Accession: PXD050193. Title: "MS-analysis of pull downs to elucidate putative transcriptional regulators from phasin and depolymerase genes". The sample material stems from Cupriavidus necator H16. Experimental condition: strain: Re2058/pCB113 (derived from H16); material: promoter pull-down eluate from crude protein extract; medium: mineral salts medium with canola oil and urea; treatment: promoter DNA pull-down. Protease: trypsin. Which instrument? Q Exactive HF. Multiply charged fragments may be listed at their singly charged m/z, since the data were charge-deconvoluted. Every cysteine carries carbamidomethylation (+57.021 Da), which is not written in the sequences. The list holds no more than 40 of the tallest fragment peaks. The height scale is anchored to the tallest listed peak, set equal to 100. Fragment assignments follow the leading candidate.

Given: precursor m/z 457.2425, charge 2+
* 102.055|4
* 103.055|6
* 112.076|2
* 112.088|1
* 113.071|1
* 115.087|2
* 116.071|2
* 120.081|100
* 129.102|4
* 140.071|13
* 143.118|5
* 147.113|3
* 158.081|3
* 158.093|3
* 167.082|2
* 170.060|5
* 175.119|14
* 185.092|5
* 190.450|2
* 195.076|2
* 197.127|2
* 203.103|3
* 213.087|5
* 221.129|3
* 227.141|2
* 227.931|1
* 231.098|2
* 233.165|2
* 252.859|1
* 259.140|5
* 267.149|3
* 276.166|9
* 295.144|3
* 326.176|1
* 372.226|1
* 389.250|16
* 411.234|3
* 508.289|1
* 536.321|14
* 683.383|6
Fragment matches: 175.119 -> y1 +R, 276.166 -> y2 +T, 389.250 -> y3 +L, 536.321 -> y4 +F, 683.383 -> y5 +F, 231.098 -> b2 +ET, 158.093 -> y1-NH3, 259.140 -> y2-NH3, 372.226 -> y3-NH3, 213.087 -> b2-H2O, 102.055 -> a1, 203.103 -> a2, 267.149 -> FF-CO internal, 295.144 -> FF internal, 112.088 -> imm. R-NH3, 120.081 -> imm. F
What it could be: {"ETFFLTR": "secure"}
Mods: none
Monoisotopic mass: 912.4705 Da
Precursor error: -0.1 ppm
Share of listed intensity explained: 72%
Bonds covered: 5 of 6
Protein: mannose-1-phosphate guanylyltransferase (manC2, Q0K7P0)
Position in protein: 61-67